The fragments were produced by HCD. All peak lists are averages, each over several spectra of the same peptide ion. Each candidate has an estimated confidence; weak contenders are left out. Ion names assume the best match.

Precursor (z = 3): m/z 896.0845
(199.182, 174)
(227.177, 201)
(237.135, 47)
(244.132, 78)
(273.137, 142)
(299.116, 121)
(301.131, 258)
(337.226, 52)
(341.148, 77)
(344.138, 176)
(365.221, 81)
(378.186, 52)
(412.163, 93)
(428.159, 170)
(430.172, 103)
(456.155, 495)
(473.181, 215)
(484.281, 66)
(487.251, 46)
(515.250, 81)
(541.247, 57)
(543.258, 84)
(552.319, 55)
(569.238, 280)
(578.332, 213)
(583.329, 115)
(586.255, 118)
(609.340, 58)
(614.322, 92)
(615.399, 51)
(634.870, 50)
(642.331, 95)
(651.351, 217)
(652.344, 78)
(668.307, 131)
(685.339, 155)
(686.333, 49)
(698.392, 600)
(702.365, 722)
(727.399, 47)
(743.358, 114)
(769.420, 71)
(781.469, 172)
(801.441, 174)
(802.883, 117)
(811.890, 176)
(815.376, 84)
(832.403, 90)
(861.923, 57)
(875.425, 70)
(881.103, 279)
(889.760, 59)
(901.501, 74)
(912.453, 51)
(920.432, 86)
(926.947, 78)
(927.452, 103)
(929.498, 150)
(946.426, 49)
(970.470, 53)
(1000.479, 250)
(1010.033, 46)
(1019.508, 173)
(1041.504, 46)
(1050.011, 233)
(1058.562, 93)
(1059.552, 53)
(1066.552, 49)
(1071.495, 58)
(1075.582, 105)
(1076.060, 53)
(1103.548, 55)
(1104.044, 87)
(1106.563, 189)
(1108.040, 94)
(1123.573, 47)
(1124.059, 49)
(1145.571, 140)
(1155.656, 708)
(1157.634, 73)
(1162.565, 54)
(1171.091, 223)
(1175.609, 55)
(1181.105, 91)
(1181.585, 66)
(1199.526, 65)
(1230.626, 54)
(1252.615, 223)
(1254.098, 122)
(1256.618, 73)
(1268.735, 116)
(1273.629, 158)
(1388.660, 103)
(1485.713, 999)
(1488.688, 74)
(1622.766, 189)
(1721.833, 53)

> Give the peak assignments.
273.137 -> a2+ | 301.131 -> b2+ | 341.148 -> int(PDQ) | 412.163 -> b3-H2O+ | 430.172 -> b3+ | 543.258 -> b4+ | 642.331 -> b5+ | 685.339 -> y6-NH3+ | 686.333 -> y6-NH3+ 13C | 702.365 -> y6+ | 743.358 -> y13++ | 801.441 -> y7+ | 802.883 -> y14-H2O++ | 811.890 -> y14++ | 912.453 -> y8-NH3+ | 926.947 -> y16++ | 927.452 -> y16++ 13C | 929.498 -> y8+ | 1145.571 -> y10+ | 1256.618 -> y11-NH3+ | 1273.629 -> y11+ | 1388.660 -> y12+ | 1485.713 -> y13+ | 1622.766 -> y14+ | 1721.833 -> y15+

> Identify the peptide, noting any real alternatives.
HYEIVF[+44.9851]MVHPDQSEQVPGMIER [near certain, 99%]

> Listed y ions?
y6, y7, y8, y10, y11, y12, y13, y14, y15 and y16.

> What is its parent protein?
Small ribosomal subunit protein bS6 (rpsF, P02358), residues 3 to 24.